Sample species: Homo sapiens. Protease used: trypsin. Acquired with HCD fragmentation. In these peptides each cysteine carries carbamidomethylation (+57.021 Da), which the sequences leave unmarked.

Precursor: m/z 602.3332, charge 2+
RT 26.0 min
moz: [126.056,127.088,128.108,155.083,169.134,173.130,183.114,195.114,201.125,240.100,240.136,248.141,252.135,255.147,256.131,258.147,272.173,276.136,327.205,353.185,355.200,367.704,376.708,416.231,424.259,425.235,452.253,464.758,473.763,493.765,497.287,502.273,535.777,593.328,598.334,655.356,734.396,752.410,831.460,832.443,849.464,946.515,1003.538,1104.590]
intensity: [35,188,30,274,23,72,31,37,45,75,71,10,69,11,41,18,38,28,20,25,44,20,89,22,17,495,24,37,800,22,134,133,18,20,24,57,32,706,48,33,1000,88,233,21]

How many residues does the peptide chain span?
12 residues.

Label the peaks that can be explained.
y2 +PR (272.173); y4 +PQ (497.287); y5 +T (598.334); y6 +G (655.356); y7 +P (752.410); y7^2 (376.708); y8 +P (849.464); y8^2 (425.235); y9 +P (946.515); y9^2 (473.763); y10 +G (1003.538); y10^2 (502.273); y11 +T (1104.590); b2 +VT (201.125); b3 +G (258.147); b4 +P (355.200); b5 +P (452.253); y2-17 (255.147); y7-18 (734.396); y7-18^2 (367.704); y8-18 (831.460); y8-17 (832.443); y8-18^2 (416.231); y9-18^2 (464.758); y10-17^2 (493.765); b2-18 (183.114); b3-18 (240.136); a2 (173.130); a4 (327.205); a5 (424.259); prec-18^2 (593.328); int GP-28 (127.088); int GP (155.083); int PP (195.114); int GPP (252.135); int TGP (256.131); int TGPP (353.185)

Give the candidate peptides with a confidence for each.
VTGPPPGTPQPR [0.99]

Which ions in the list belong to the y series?
y2, y4, y5, y6, y7, y8, y9, y10 and y11.

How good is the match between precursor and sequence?
Calc. m/z 602.3277, error +9.2 ppm.

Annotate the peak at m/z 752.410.
The m/z 752.410 peak is y7, meaning the last 7 residues (PGTPQPR), charge 1+.